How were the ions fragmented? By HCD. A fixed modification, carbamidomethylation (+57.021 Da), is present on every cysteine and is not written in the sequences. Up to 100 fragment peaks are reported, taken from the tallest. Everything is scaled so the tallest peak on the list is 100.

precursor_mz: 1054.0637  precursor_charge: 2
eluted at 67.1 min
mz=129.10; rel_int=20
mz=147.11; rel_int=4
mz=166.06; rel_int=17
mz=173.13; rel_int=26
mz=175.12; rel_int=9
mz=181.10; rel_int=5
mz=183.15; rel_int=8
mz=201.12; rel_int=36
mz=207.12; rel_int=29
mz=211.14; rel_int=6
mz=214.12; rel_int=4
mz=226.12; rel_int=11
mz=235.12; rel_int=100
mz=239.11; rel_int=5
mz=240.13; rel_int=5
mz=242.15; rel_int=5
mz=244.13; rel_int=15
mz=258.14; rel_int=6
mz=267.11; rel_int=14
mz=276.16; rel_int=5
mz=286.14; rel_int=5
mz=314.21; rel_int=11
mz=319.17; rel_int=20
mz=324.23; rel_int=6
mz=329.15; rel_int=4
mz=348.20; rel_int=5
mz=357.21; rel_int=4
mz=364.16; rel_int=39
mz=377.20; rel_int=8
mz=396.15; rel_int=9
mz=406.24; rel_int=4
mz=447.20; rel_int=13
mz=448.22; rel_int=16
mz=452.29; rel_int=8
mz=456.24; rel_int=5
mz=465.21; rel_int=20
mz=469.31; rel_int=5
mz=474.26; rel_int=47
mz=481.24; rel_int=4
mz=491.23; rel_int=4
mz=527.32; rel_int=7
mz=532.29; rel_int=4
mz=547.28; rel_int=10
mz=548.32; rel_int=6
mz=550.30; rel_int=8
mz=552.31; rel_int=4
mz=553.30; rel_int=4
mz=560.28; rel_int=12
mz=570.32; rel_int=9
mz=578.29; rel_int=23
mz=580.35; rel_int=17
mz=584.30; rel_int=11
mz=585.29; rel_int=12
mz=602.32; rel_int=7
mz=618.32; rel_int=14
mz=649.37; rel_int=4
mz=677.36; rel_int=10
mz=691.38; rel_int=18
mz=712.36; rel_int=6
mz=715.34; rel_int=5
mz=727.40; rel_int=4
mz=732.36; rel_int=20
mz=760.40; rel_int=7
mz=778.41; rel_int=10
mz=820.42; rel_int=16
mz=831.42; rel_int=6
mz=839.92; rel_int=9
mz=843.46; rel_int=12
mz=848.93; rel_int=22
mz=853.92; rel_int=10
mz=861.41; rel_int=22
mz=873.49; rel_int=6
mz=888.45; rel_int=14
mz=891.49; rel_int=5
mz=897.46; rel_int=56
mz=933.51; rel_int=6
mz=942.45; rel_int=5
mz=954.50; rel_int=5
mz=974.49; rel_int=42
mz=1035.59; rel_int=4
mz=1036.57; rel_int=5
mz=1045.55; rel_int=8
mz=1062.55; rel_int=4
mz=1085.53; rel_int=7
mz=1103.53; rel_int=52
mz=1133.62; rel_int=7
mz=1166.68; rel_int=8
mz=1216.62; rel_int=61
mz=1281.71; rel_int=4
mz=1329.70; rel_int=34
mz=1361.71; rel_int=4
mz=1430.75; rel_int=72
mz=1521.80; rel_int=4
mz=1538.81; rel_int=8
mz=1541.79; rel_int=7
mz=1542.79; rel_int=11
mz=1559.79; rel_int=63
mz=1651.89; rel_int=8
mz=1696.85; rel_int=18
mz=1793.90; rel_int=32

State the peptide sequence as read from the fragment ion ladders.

At charge 2+, a precursor m/z of 1054.0637 gives a neutral mass of 2106.113 Da.

y series, C-terminal end first, starting from the mass of water plus a proton (19.018):
y1 175.12: +156.10 = R
y3 319.17: +144.05 = a gap consistent with G + S
y4 448.22: +129.05 = E
y5 547.28: +99.06 = V
y6 618.32: +71.04 = A
y7 732.36: +114.04 = N
y8 861.41: +129.05 = E
y9 974.49: +113.08 = L/I
y10 1103.53: +129.04 = E
y11 1216.62: +113.09 = L/I
y12 1329.70: +113.08 = L/I
y13 1430.75: +101.05 = T
y14 1559.79: +129.04 = E
y15 1696.85: +137.06 = H
y16 1793.90: +97.05 = P
From the last y ion to the whole peptide (MH+): 313.22 = a stretch of undetermined residues

Here is the b series, read from the N-terminus and starting from a proton (1.007):
b2 201.12: +200.11 = a gap consistent with L/I + S, or T + V
b3 314.21: +113.09 = L/I
b5 548.32: +234.11 = a gap consistent with A + Y, or F + S, or H + P
b6 677.36: +129.04 = E
b7 778.41: +101.05 = T
b8 891.49: +113.08 = L/I
b10 1133.62: +242.13 = a gap consistent with E + L/I, or K + N

Sequence with mass gaps: <200.11>LPHETLLELENAVE<144.05>R. Any L could be I.

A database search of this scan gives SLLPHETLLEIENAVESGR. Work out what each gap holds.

SL accounts for the 200.11 gap (calc. 200.116).
SG accounts for the 144.05 gap (calc. 144.053).
Its calculated mass is 2106.096 Da, and the precursor gives 2106.113.

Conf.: 90%
Identified fragments: 175.12 (y1); 319.17 (y3); 448.22 (y4); 547.28 (y5); 618.32 (y6); 732.36 (y7); 861.41 (y8); 974.49 (y9); 1103.53 (y10); 1216.62 (y11); 1329.70 (y12); 1430.75 (y13); 1559.79 (y14); 1696.85 (y15); 848.93 (y15++); 1793.90 (y16); 897.46 (y16++); 201.12 (b2); 314.21 (b3); 548.32 (b5); 677.36 (b6); 778.41 (b7); 891.49 (b8); 1133.62 (b10); 715.34 (y7-NH3); 1085.53 (y10-H2O); 1541.79 (y14-H2O); 839.92 (y15-H2O++); 888.45 (y16-H2O++); 760.40 (b7-H2O); 873.49 (b8-H2O); 173.13 (a2); 649.37 (a6); 1045.55 (precursor-NH3++); 183.15 (internal LP-CO); 207.12 (internal PH-CO); 211.14 (internal LP); 235.12 (internal PH); 239.11 (internal HE-CO); 267.11 (internal HE); 324.23 (internal LLP); 348.20 (internal LPH); 364.16 (internal PHE); 465.21 (internal PHET); 481.24 (internal HETL); 578.29 (internal PHETL); 691.38 (internal PHETLL); 1542.79 (y14-H2O iso1)